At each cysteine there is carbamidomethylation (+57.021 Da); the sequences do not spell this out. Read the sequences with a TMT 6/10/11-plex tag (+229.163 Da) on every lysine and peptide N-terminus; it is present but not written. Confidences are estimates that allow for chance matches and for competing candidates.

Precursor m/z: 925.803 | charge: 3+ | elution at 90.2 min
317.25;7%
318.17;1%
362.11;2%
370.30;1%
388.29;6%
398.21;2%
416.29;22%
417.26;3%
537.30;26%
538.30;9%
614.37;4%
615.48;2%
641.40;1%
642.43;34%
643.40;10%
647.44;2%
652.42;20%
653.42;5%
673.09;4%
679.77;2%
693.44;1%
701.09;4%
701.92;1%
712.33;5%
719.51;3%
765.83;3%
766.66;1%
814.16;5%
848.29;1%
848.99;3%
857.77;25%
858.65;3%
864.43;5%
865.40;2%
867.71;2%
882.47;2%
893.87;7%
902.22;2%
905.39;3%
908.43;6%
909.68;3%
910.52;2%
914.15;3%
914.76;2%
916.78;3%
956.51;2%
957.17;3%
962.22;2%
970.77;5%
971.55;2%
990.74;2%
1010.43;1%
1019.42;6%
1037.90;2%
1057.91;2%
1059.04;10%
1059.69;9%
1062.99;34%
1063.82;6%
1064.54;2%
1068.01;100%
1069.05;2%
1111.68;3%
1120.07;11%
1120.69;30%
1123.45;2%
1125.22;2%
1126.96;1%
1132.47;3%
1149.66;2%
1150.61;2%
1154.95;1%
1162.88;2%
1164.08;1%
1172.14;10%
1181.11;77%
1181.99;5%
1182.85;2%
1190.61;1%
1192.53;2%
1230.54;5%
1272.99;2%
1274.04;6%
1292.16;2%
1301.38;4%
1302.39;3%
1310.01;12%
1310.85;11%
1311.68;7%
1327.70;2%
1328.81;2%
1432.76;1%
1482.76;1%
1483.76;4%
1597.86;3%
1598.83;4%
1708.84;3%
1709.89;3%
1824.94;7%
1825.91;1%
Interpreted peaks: 317.25 = b1; 388.29 = a2; 416.29 = b2; 417.26 = b2 M+1; 537.30 = y5; 538.30 = y5 M+1; 614.37 = a4; 642.43 = b4; 643.40 = b4 M+1; 652.42 = y6; 653.42 = y6 M+1; 673.09 = y12^2; 814.16 = y15^2; 857.77 = y16^2; 864.43 = y8; 865.40 = y8 M+1; 970.77 = y18^2; 1062.99 = b18^2; 1068.01 = y20^2; 1120.07 = b19^2; 1149.66 = b9; 1301.38 = b23^2; 1327.70 = y12-NH3; 1328.81 = y12-NH3 M+1; 1824.94 = y17-H2O; 1825.91 = y17-H2O M+1
Best match: SVPEPPPESPGQPNLRPDDSAFGR
Estimated probability: 0.99
Share of listed intensity explained: 51%; Cleavages seen: 11 of 23; From protein: Prickle planar cell polarity protein 3 (PRICKLE3, O43900); Location: 445-468; Precursor neutral mass: 2774.387 Da; Residues whose order the peaks leave open: P3-E4, P7-E8, P10-Q12, P13-R16, P17-D18, S20-G23

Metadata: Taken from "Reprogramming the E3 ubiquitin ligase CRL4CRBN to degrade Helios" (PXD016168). The sample analysed here came from Homo sapiens. Enzymatic digestion was performed using trypsin. Spectra were acquired by CID fragmentation; the instrument was Orbitrap Fusion Lumos. Fragment masses are of low resolution, good to about 0.5 m/z.